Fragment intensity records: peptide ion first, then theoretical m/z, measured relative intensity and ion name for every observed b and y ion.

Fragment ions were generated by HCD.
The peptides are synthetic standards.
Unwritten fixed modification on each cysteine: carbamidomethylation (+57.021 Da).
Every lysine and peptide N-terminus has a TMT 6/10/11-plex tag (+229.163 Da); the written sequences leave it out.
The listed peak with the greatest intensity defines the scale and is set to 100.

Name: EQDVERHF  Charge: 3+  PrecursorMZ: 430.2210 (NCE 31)
166.086	23	y(1)
303.145	9	y(2)
344.182	15	y(5) 2+
359.213	20	b(1)
459.246	16	y(3)
487.271	28	b(2)
493.759	41	b(6) 2+
562.288	14	b(7) 2+
588.289	61	y(4)
602.298	100	b(3)
687.357	18	y(5)
701.367	7	b(4)
802.384	12	y(6)

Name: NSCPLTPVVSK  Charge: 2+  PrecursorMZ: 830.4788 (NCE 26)
344.213	26	b(1)
376.276	23	y(1)
431.245	21	b(2)
463.308	41	y(2)
535.345	3	y(8) 2+
562.376	17	y(3)
591.276	75	b(3)
615.360	2	y(9) 2+
688.329	4	b(4)
758.497	100	y(5)
801.413	30	b(5)
859.545	27	y(6)
902.460	81	b(6)
972.629	4	y(7)
1069.682	73	y(8)
1098.582	14	b(8)
1197.650	20	b(9)
1229.713	14	y(9)
1284.682	8	b(10)
1316.745	16	y(10)

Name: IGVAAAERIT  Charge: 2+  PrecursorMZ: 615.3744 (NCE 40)
120.066	6	y(1)
233.150	12	y(2)
343.254	68	b(1)
389.251	40	y(3)
400.276	58	b(2)
499.303	100	b(8) 2+
518.293	3	y(4)
555.845	13	b(9) 2+
570.381	93	b(4)
589.330	4	y(5)
641.418	100	b(5)
660.367	12	y(6)
712.456	63	b(6)
731.405	27	y(7)
830.473	6	y(8)
841.498	46	b(7)
887.495	79	y(9)

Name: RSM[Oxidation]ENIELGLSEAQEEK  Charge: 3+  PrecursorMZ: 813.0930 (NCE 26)
375.194	5	b(4) 2+
376.276	68	y(1)
381.713	2	y(4) 2+
386.271	5	b(1)
432.216	18	b(5) 2+
488.758	12	b(6) 2+
505.318	78	y(2)
553.279	75	b(7) 2+
609.821	27	b(8) 2+
610.322	15	y(9) 2+
620.339	2	b(3)
634.361	100	y(3)
638.332	78	b(9) 2+
694.874	23	b(10) 2+
738.390	17	b(11) 2+
749.381	5	b(4)
762.419	72	y(4)
802.911	22	b(12) 2+
833.457	77	y(5)
838.430	10	b(13) 2+
863.424	8	b(5)
902.459	5	b(14) 2+
962.499	32	y(6)
966.980	2	b(15) 2+
976.508	5	b(6)
1031.502	7	b(16) 2+
1049.531	62	y(7)
1105.551	20	b(7)
1162.615	10	y(8)
1218.635	7	b(8)
1219.637	30	y(9)
1275.656	17	b(9)
1332.721	12	y(10)
1388.740	5	b(10)
1461.763	3	y(11)
1604.815	2	b(12)

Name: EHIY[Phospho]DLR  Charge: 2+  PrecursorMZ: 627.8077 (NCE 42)
175.119	41	y(1)
288.203	100	y(2)
359.213	21	b(1)
403.230	2	y(3)
426.696	8	b(4) 2+
484.210	12	b(5) 2+
496.272	34	b(2)
609.356	10	b(3)
646.260	2	y(4)
759.344	3	y(5)
852.385	2	b(4)
896.403	5	y(6)
967.412	11	b(5)

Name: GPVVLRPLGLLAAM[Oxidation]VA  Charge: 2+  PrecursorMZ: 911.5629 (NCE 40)
189.123	15	y(2)
287.192	53	b(1)
336.159	5	y(3)
384.244	5	b(2)
483.313	28	b(3)
531.355	3	b(8) 2+
559.866	9	b(9) 2+
582.381	38	b(4)
616.408	26	b(10) 2+
672.950	54	b(11) 2+
695.465	19	b(5)
708.469	100	b(12) 2+
743.987	99	b(13) 2+
817.505	7	b(14) 2+
851.566	6	b(6)
1118.725	2	b(9)
1231.809	4	b(10)
1344.893	4	b(11)
1415.930	5	b(12)
1486.967	5	b(13)

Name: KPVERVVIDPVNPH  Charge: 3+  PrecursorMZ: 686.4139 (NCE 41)
156.077	96	y(1)
253.130	49	y(2)
294.218	3	b(1) 2+
367.172	2	y(3)
392.278	3	b(3) 2+
456.800	4	b(4) 2+
534.850	12	b(5) 2+
563.294	2	y(5)
584.384	8	b(6) 2+
587.428	19	b(1)
633.919	13	b(7) 2+
690.461	9	b(8) 2+
747.974	100	b(9) 2+
783.549	2	b(3)
796.500	8	b(10) 2+
846.035	3	b(11) 2+
903.056	5	b(12) 2+
912.592	3	b(4)
1266.830	2	b(7)
1494.941	1	b(9)

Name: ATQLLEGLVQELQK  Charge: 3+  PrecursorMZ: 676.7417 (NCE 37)
252.671	2	y(2) 2+
301.207	3	b(1)
309.213	2	y(3) 2+
376.276	51	y(1)
402.255	3	b(2)
487.298	15	y(6) 2+
504.334	65	y(2)
530.314	25	b(3)
617.418	48	y(3)
643.398	65	b(4)
746.461	37	y(4)
756.482	31	b(5)
874.520	39	y(5)
885.524	24	b(6)
942.546	100	b(7)
973.588	12	y(6)
1055.630	43	b(8)
1143.693	2	y(8)
1154.698	15	b(9)
1272.736	1	y(9)
1282.757	1	b(10)
1411.799	1	b(11)

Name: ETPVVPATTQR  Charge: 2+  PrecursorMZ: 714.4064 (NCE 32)
175.119	21	y(1)
303.178	4	y(2)
359.213	52	b(1)
404.225	2	y(3)
460.260	60	b(2)
505.273	2	y(4)
557.313	2	b(3)
576.310	2	y(5)
656.382	39	b(4)
673.363	50	y(6)
755.450	83	b(5)
772.431	13	y(7)
852.503	1	b(6)
871.500	5	y(8)
923.540	11	b(7)
968.552	100	y(9)
1024.588	6	b(8)
1069.600	49	y(10)
1125.635	3	b(9)
1253.694	9	b(10)

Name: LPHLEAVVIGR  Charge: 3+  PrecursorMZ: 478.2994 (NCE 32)
175.119	7	y(1)
232.140	5	y(2)
289.187	100	b(3) 2+
343.254	36	b(1)
345.224	15	y(3)
345.729	24	b(4) 2+
410.250	51	b(5) 2+
440.307	29	b(2)
444.293	32	y(4)
445.768	43	b(6) 2+
495.303	10	b(7) 2+
497.296	1	y(9) 2+
543.361	28	y(5)
544.837	2	b(8) 2+
545.822	4	y(10) 2+
577.366	61	b(3)
614.398	58	y(6)
690.450	2	b(4)
743.441	65	y(7)
856.525	20	y(8)

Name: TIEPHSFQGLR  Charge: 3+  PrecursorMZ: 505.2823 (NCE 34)
175.119	16	y(1)
288.203	4	y(2)
331.218	8	b(1)
345.224	3	y(3)
404.232	16	b(5) 2+
422.725	22	y(7) 2+
444.302	24	b(2)
447.748	14	b(6) 2+
471.251	25	y(8) 2+
473.283	12	y(4)
573.345	100	b(3)
613.822	6	b(9) 2+
620.352	26	y(5)
670.397	21	b(4)
707.383	75	y(6)
844.442	12	y(7)
941.495	4	y(8)

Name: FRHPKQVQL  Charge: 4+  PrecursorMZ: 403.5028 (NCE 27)
132.102	14	y(1)
260.160	1	y(2)
267.173	2	b(2) 2+
335.703	17	b(3) 2+
375.575	32	b(5) 3+
418.261	94	b(6) 3+
451.284	94	b(7) 3+
493.970	100	b(8) 3+
533.340	4	b(2)
626.888	1	b(6) 2+
676.422	2	b(7) 2+